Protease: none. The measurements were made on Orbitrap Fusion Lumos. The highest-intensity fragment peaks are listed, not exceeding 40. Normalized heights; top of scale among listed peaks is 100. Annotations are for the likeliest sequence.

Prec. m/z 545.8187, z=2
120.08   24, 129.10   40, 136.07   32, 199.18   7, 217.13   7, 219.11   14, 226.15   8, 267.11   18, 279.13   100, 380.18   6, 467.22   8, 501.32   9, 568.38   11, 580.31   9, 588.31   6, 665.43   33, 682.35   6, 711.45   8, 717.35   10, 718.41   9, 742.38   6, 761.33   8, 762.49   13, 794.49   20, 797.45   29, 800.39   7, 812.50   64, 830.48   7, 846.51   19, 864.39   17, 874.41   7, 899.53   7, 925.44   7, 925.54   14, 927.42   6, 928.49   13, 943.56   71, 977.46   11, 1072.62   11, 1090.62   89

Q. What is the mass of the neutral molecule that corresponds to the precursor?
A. (m/z − 1.00728) × 2 = 1089.623 Da.

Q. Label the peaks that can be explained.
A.
279.13 y2
380.18 y3
718.41 y6
846.51 y7
943.56 y8
501.32 b4
711.45 b6
812.50 b7
925.54 y8-H2O
794.49 b7-H2O
217.13 a2
1090.62 parent
226.15 int(PK)
665.43 int(PKKPLT)
120.08 imm(F)
136.07 imm(Y)

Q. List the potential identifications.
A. FPKKPLTPY
Match confidence: very high, 99%